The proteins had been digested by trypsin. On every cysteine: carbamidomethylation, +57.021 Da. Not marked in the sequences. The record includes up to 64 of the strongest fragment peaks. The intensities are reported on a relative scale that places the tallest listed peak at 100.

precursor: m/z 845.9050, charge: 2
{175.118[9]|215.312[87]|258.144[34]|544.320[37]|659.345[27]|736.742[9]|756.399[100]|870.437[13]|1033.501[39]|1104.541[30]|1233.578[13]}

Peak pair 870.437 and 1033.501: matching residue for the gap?
The two peaks differ by 163.064; this matches tyrosine (Y), residue mass 163.063.

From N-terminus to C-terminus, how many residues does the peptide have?
The peptide is 16 residues long.

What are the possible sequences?
SLDAAEAYNPDGLAQR 99%

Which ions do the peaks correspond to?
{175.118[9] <y_1>|215.312[87] <?>|258.144[34] <?>|544.320[37] <y_5>|659.345[27] <y_6>|736.742[9] <?>|756.399[100] <y_7>|870.437[13] <y_8>|1033.501[39] <y_9>|1104.541[30] <y_10>|1233.578[13] <y_11>}